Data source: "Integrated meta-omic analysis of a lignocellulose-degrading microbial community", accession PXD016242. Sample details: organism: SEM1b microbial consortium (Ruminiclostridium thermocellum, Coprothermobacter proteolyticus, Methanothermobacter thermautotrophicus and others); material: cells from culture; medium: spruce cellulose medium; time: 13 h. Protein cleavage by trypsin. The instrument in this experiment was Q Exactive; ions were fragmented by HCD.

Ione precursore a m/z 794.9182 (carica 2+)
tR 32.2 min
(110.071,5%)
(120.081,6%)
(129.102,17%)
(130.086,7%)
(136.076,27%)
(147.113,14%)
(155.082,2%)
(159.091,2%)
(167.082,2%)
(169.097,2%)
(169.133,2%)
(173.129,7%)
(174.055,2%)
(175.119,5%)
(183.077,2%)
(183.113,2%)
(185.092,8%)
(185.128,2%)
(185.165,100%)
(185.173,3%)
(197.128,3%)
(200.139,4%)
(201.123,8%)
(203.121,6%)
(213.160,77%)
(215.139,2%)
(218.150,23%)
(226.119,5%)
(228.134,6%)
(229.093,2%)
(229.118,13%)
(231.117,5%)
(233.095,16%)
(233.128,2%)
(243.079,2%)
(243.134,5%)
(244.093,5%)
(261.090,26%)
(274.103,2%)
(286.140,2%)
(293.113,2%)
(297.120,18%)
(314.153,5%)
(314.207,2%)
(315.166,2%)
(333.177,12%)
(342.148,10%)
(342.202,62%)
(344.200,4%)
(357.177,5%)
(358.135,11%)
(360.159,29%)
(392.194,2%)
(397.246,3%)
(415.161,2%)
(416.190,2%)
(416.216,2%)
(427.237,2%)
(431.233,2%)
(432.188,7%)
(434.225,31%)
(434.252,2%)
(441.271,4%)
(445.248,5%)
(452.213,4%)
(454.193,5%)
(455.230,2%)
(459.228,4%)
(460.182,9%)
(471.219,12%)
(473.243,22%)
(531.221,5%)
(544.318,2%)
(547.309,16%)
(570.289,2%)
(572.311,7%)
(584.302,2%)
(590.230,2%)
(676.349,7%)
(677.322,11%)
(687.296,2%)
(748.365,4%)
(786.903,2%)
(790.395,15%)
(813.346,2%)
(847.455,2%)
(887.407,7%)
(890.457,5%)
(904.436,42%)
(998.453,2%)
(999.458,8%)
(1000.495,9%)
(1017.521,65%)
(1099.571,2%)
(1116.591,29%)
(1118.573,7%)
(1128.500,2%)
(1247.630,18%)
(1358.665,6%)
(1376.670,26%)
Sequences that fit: {"LVEMVLNNEITDAK": "near certain, 99%"}
Elemental formula: C68H117N17O24S
Calculated mass: 1587.8178 Da
Precursor error: +2.5 ppm
Explained intensity: 79%
Backbone bonds with an ion: 12 of 13
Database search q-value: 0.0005
Organism: Acetivibrio thermocellus
Observed mass: 1587.822 Da
Order taken from the database: L1-V2
Fragment assignments:
a(2): 185.165
b(2): 213.160
y(9): 1017.521
b(3): 342.202
y(8): 904.436
y(4): 434.225
y(10): 1116.591
int(VEM): 360.159
y(12): 1376.670
int(EM): 261.090
y(2): 218.150
b(4): 473.243
y(11): 1247.630
y(1)-H2O: 129.102
int(EM-CO): 233.095
y(5): 547.309
y(7): 790.395
y(1): 147.113
int(VE): 229.118
y(3): 333.177
int(LNNE): 471.219
int(NNE): 358.135
int(VEM-H2O): 342.148
y(9)-NH3: 1000.495
y(2)-NH3: 201.123
y(8)-NH3: 887.407
y(6): 676.349
b(5): 572.311
y(1)-NH3: 130.086
int(MV-CO): 203.121
int(LN): 228.134
y(12)-H2O: 1358.665
a(4): 445.248
int(MV): 231.117
int(NEI): 357.177
int(EI): 243.134
int(NE): 244.093
y(2)-H2O: 200.139
int(VEMV): 459.228
int(MVL): 344.200
int(IT-H2O): 197.128
int(NN): 229.093
int(IT): 215.139
int(EM-H2O): 243.079
a(5): 544.318
y(4)-H2O: 416.216
y(10)-NH3: 1099.571
b(4)-H2O: 455.230
a(3): 314.207
y(3)-H2O: 315.166